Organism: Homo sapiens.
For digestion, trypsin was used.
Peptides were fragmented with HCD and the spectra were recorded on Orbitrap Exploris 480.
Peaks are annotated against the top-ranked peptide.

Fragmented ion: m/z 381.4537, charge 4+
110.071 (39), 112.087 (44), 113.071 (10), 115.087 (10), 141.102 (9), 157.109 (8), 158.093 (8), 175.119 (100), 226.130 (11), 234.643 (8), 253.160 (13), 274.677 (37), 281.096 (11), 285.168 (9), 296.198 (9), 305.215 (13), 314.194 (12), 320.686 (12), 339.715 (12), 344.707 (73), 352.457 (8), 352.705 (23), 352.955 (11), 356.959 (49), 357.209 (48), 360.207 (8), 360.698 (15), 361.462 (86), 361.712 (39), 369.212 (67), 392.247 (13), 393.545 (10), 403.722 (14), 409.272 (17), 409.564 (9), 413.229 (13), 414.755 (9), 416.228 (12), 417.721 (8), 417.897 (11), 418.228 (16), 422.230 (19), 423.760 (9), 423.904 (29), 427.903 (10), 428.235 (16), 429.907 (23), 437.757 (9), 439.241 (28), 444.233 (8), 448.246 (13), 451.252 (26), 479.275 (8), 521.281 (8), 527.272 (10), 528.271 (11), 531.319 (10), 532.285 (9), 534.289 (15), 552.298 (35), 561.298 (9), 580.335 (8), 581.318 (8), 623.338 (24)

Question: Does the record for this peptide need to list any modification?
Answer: Yes, the peptide is modified: a TMTpro tag on the N-terminus and phosphorylation on S4.

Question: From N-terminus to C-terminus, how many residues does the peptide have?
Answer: The peptide is 10 residues long.

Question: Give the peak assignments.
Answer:
175.119 → y1
234.643 → y3^2
285.168 → y4^2
320.686 → y5^2
369.212 → y6^2
392.247 → b1
274.677 → b2^2
157.109 → y1-18
158.093 → y1-17
314.194 → y2-17
451.252 → y3-17
226.130 → y3-17^2
552.298 → y4-17
623.338 → y5-17
360.207 → y6-18^2
360.698 → y6-17^2
403.722 → y7-98^2
439.241 → y8-98^2
531.319 → b2-17
344.707 → b4-98^2
479.275 → b7-98^2
356.959 → precursor-98^4
110.071 → immonium H
112.087 → immonium R-17
305.215 → tag ion
357.209 → precursor-98^4+i

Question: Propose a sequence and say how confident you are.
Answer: (+304.21)-SRAS(+79.97)PATHRR (firm, 99%)

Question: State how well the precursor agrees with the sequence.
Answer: Computed m/z 381.4535, giving +0.4 ppm error.